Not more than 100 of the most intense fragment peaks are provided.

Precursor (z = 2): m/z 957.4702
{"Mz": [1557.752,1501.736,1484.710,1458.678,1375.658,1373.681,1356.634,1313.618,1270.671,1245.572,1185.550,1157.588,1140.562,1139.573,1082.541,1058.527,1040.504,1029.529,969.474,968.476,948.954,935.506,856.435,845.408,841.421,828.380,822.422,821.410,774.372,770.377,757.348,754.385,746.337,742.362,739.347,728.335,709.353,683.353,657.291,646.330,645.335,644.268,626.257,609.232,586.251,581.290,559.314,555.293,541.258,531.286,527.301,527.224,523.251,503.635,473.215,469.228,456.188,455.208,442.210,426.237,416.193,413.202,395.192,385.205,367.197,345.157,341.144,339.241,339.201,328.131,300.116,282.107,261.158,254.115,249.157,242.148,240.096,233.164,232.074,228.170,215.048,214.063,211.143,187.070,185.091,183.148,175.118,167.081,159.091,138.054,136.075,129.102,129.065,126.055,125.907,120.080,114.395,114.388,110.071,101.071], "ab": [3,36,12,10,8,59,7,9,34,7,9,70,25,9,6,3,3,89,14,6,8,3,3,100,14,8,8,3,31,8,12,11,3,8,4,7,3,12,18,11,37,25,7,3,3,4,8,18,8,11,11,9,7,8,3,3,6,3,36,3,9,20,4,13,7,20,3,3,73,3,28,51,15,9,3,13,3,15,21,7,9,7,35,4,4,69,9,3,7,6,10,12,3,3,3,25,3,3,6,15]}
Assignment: DSPIQCIQAIAENRADAV [confident]
PTMs: none
Molecular formula: C79H132N24O29S
Precursor mass error: -2.8 ppm
Matched intensity: 72%
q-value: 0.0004
Species: Homo sapiens
Peptide ends: one end was not made by the enzyme
Order not shown by the fragments: D1-S2, A9-I10, A15-V18
Fragment matches:
  101.071 imm(Q)
  167.081 internal SP-H2O
  183.148 internal PI-CO
  185.091 internal SP
  187.070 internal AD
  211.143 internal PI
  232.074 internal QC
  242.148 internal IQ
  282.107 b3-H2O
  300.116 b3
  339.201 internal PIQ
  345.157 internal IQC
  385.205 a4
  395.192 b4-H2O
  413.202 b4
  416.193 internal CIQA
  442.210 internal PIQC
  473.215 internal QCIQ
  523.251 b5-H2O
  531.286 y5
  541.258 b5
  555.293 internal PIQCI
  626.257 b6-H2O
  644.268 b6
  645.335 y6
  683.353 internal PIQCIQ
  739.347 b7-H2O
  742.362 y14-H2O++
  757.348 b7
  770.377 b14++
  774.372 y7
  828.380 y8-NH3
  845.408 y8
  856.435 y16++
  948.954 parent-NH3++
  1029.529 y10
  1139.573 y11-H2O
  1140.562 b11
  1157.588 y11
  1270.671 y12
  1373.681 y13
  1484.710 y14-NH3
  1501.736 y14

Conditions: The study's record names Mycobacterium tuberculosis and Homo sapiens. Sample conditions: extract: FASP tryptic digest. Enzyme: trypsin. Acquisition: HCD on Q Exactive.